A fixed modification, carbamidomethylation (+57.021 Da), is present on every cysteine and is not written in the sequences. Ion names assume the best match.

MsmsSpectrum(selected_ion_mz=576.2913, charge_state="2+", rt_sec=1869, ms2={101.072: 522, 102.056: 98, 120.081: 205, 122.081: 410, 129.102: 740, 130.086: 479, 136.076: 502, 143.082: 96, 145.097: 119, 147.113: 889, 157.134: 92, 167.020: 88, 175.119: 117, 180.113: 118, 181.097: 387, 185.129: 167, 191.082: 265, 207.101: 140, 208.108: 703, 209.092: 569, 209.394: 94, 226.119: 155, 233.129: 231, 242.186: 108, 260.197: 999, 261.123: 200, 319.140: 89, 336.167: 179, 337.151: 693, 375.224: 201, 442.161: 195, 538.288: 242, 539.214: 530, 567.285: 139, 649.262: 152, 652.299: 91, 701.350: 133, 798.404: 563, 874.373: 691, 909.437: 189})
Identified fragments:
101.072	a1
129.102	y1-H2O
130.086	y1-NH3
136.076	immonium Y
147.113	y1
208.108	b2-H2O
209.092	b2-NH3
226.119	b2
233.129	int PY-CO
242.186	y2-H2O
260.197	y2
261.123	int PY
336.167	b3-H2O
337.151	b3-NH3
375.224	y3
442.161	int YYD
538.288	y4
539.214	int PYYD
567.285	parent-H2O^2+
652.299	int PYYDI
701.350	y5
798.404	y6
874.373	b7-H2O
909.437	y7-NH3
Possible identities:
1. QPQPYYDIK - 0.99
PTMs: none
Elemental formula: C54H78N12O16
Calculated monoisotopic mass: 1150.5659 Da
Cleavages seen: 7 of 8
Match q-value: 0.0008
Protein match: ATP synthase F(0) complex subunit e, mitochondrial (BOX15_Mlig030367g1, A0A267ED44)
Residues: 18-26
Taxon: Macrostomum lignano
Observed mass: 1150.568 Da
Order taken from the database: Q1-P2

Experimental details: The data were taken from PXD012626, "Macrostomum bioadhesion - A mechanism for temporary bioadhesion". Sample species: Macrostomum lignano. Sample conditions: strain: DV1. Proteins were proteolysed with trypsin. Setup: Q Exactive, HCD.